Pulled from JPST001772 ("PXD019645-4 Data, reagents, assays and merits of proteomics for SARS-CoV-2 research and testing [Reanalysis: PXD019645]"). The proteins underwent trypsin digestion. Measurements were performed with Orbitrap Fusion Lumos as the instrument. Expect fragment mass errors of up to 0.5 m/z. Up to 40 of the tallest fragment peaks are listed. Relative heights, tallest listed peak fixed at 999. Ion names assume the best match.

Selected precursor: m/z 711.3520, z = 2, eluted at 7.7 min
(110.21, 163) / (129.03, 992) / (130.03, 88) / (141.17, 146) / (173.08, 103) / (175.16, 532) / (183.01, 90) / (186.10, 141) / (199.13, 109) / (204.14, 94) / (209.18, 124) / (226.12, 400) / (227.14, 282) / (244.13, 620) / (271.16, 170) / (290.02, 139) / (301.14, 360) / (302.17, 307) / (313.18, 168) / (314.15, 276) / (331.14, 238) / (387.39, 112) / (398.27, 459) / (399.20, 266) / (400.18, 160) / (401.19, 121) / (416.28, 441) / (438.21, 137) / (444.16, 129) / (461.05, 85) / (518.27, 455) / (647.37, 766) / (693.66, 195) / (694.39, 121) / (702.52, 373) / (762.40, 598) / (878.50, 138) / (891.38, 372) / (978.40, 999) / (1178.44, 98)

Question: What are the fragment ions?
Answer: 175.16 y1 +R | 387.39 y3 +VL | 518.27 y4 +M | 647.37 y5 +E | 762.40 y6 +D | 891.38 y7 +E | 978.40 y8 +S | 1178.44 y10 +SI | 244.13 b2 +KD | 331.14 b3 +S | 444.16 b4 +I | 271.16 y2-NH3 | 226.12 b2-H2O | 313.18 b3-H2O | 314.15 b3-NH3 | 416.28 a4 | 702.52 prec-H2O 2+

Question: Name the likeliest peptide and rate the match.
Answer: KDSISEDEMVLR (almost certain)

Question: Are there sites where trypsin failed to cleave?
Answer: missed=1; after K1.